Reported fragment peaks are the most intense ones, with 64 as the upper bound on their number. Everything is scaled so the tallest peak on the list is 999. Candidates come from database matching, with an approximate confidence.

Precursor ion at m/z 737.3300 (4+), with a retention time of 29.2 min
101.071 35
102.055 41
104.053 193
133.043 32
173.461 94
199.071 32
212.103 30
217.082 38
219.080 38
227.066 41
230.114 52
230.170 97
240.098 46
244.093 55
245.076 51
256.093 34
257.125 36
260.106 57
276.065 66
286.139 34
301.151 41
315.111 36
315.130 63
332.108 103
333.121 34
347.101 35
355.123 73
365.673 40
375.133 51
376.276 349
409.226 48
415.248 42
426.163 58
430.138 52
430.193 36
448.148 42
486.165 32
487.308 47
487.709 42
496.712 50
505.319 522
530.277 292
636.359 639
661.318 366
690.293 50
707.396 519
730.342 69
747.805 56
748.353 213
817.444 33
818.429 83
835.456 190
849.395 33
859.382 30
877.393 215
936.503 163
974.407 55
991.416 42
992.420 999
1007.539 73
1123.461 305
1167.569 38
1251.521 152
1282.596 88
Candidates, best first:
1) [TMT6plex]-NADMSEDMQQDAVDC[Carbamidomethyl]ATQAMEK[TMT6plex] (99%)
PTMs: a TMT 6/10/11-plex tag on the N-terminus, carbamidomethylation on C15 and a TMT 6/10/11-plex tag on K22; Chemical formula: C111[13C]8H194N30[15N]2O46S4; Calculated mass: 2945.2917 Da; Mass error: -0.3 ppm; Source protein: Dynein light chain 2, cytoplasmic (DYNLL2, Q96FJ2); Species: Homo sapiens; Measured neutral mass: 2945.291 Da
Labelled peaks:
376.276 y1
505.319 y2
636.359 y3
707.396 y4
835.456 y5
936.503 y6
1007.539 y7
1167.569 y8
1282.596 y9
415.248 b2
530.277 b3
661.318 b4
748.353 b5
877.393 b6
992.420 b7
1123.461 b8
1251.521 b9
487.308 y2-H2O
817.444 y5-H2O
818.429 y5-NH3
409.226 y5-H2O^2
730.342 b5-H2O
859.382 b6-H2O
974.407 b7-H2O
849.395 a6
199.071 int. SE-H2O
212.103 int. TQ-H2O
217.082 int. SE
219.080 int. MS
227.066 int. ED-H2O
230.114 int. TQ
244.093 int. QD
245.076 int. ED
257.125 int. QQ
260.106 int. MQ
276.065 int. DC[Carbamidomethyl]
286.139 int. DAV
301.151 int. ATQ
315.111 int. C[Carbamidomethyl]AT-H2O
315.130 int. QDA
332.108 int. SED
333.121 int. C[Carbamidomethyl]AT
347.101 int. DC[Carbamidomethyl]A
375.133 int. DMQ
448.148 int. DC[Carbamidomethyl]AT
101.071 Q immonium
102.055 E immonium
104.053 M immonium
133.043 C(cam) immonium
230.170 tag ion

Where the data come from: Taxon: Homo sapiens. Sample conditions: material: sperm from semen; clinical group: normal. The protease used was trypsin. Peptides were fragmented with HCD and the spectra were recorded on Orbitrap Fusion.